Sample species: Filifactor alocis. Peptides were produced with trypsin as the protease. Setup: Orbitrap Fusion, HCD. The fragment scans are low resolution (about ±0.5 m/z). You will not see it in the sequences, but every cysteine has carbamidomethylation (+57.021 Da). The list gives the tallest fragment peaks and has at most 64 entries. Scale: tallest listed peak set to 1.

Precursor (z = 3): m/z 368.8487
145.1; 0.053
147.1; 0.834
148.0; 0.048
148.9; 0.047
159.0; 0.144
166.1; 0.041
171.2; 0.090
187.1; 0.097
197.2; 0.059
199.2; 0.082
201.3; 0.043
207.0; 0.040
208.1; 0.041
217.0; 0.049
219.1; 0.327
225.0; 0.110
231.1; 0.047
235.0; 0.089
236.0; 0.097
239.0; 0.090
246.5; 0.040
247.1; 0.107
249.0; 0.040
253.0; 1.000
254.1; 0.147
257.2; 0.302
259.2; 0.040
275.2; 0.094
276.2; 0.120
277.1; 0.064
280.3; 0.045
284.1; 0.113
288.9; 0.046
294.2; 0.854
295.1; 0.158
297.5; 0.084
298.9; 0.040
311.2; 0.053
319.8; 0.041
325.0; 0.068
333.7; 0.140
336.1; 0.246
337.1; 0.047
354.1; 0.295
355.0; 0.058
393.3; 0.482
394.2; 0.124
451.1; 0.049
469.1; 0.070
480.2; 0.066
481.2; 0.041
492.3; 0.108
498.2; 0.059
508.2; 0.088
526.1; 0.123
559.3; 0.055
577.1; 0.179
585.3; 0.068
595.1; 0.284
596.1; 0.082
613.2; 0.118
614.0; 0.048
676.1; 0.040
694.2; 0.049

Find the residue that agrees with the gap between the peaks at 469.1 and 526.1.
With a residue mass of 57.0, glycine (G) matches the gap of 57.0.

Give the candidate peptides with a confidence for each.
DHTDGSVVFK
P(correct): 99%
Alternatives: none

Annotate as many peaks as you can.
  147.1 y1
  225.0 a2
  235.0 b2-H2O or b4++
  253.0 b2
  276.2 y2-H2O
  294.2 y2
  336.1 b3-H2O
  354.1 b3
  355.0 b3 M+1
  393.3 y3
  394.2 y3 M+1
  451.1 b4-H2O
  469.1 b4
  492.3 y4
  526.1 b5
  595.1 b6-H2O
  596.1 b6-H2O M+1
  613.2 b6
  614.0 b6 M+1
  694.2 b7-H2O

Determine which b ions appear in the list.
b2, b3, b4, b5 and b6.

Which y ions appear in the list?
y1, y2, y3 and y4.